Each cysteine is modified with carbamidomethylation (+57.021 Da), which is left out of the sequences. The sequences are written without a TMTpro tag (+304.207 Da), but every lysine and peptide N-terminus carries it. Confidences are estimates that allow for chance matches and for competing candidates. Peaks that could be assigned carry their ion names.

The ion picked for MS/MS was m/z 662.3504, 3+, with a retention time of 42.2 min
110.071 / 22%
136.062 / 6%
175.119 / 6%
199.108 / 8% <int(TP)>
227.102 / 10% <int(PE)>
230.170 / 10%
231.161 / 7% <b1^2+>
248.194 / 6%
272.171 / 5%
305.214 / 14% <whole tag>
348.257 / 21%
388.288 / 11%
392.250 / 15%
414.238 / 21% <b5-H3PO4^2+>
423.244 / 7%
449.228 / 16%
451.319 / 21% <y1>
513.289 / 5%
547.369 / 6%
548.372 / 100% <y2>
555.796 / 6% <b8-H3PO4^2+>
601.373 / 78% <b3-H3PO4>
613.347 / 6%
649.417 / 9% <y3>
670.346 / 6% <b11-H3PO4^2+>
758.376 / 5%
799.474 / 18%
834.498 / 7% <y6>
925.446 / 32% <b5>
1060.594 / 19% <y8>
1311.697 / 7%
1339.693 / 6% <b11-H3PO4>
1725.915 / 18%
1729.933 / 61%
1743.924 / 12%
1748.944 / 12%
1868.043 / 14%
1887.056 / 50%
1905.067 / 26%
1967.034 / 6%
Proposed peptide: RAS(+79.97)PEPEGGATPK
Confidence: very strong, 99%
PTMs: phosphorylation on S3
Molecular formula: C70[13C]14H140N19[15N]4O29P
Precursor mass error: +0.9 ppm
Intensity explained: 48%
Bond coverage: 6 of 12
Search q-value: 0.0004
Precursor neutral mass: 1984.029 Da
Order not shown by the fragments: A2-E5, P6-E7, G8-A10

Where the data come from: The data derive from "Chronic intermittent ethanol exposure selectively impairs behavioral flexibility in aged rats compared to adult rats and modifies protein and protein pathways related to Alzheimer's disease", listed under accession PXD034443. The biological source of the sample is Rattus norvegicus. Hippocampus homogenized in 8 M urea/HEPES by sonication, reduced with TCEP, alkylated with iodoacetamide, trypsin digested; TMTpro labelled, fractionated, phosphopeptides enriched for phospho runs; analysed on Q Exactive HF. Experimental condition: material: hippocampus; time: aged (70 weeks old at start); extract: phosphopeptide enrichment; tmt mix: ethanol gavage and water gavage rats; fraction: 4. Digestion protease: trypsin. Acquired on Q Exactive HF.